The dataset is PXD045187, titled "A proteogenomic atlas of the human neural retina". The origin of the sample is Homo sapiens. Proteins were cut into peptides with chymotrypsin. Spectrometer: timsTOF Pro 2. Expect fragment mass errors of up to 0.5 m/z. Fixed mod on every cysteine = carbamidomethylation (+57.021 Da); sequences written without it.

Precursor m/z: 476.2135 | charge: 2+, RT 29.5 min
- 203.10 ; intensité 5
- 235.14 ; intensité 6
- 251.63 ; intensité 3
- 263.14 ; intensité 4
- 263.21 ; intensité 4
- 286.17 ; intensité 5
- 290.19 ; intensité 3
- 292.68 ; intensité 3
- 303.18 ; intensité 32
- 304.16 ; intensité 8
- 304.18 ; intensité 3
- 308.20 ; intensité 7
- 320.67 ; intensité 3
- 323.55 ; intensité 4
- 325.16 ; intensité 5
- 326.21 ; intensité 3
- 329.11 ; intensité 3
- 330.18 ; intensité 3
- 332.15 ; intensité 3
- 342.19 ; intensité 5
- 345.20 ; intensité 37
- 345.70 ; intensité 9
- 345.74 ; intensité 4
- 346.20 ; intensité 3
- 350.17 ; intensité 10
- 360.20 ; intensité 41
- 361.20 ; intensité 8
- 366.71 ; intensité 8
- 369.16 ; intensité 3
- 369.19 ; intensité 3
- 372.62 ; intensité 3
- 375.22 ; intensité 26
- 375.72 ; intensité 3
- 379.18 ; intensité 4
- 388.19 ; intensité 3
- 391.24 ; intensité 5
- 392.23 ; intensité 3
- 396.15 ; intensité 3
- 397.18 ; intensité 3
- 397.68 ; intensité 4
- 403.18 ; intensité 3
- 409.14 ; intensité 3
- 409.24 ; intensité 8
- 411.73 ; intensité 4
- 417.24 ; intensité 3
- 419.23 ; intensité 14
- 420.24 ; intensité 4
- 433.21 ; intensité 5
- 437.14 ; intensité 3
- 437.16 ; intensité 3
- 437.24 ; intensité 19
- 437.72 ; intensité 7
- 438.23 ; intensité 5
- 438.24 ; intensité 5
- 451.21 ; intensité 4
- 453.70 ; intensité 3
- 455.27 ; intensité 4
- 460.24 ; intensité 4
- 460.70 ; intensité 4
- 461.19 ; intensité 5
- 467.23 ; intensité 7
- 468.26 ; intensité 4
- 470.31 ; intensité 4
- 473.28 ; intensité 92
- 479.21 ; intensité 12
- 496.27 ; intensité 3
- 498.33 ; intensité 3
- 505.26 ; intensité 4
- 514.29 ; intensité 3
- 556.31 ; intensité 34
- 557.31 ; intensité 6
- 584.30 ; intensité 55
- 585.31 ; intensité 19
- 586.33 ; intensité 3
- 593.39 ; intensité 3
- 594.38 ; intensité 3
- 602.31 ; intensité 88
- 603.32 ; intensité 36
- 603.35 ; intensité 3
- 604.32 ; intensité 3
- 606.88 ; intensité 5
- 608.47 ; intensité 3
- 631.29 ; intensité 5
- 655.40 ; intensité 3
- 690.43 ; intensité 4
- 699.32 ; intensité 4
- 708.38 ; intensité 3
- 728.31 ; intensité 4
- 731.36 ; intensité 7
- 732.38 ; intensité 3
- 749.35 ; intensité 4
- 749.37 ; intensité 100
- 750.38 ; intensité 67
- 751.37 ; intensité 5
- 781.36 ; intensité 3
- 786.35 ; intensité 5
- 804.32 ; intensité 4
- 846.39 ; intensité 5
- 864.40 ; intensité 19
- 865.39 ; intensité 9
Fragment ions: 749.37 = y6 | 473.28 = y4 | 602.31 = y5 | 360.20 = y3 | 603.32 = y5 isotope | 303.18 = y2 | 375.22 = y6 2+ | 864.40 = y7 | 479.21 = b4 | 350.17 = b3 | 865.39 = y7 isotope | 361.20 = y3 isotope | 731.36 = y6-H2O | 846.39 = y7-H2O | 786.35 = b7 | 203.10 = b2 | 461.19 = b4-H2O | 631.29 = b6-H2O | 342.19 = y3-H2O | 732.38 = y6-H2O isotope | 332.15 = b3-H2O
Top hit: SDFEIGHF
Match probability: 0.99
PTMs: none
Chemical formula: C44H58N10O14
Calculated monoisotopic mass: 950.4134 Da
Backbone bonds with an ion: 7 of 7
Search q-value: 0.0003
Protein: Nucleosome assembly protein 1-like 4 (NAP1L4, Q99733)
Protein's organism: Homo sapiens
Precursor neutral mass: 950.412 Da
Cleavage: one end was not made by the enzyme
Residues whose order the peaks leave open: none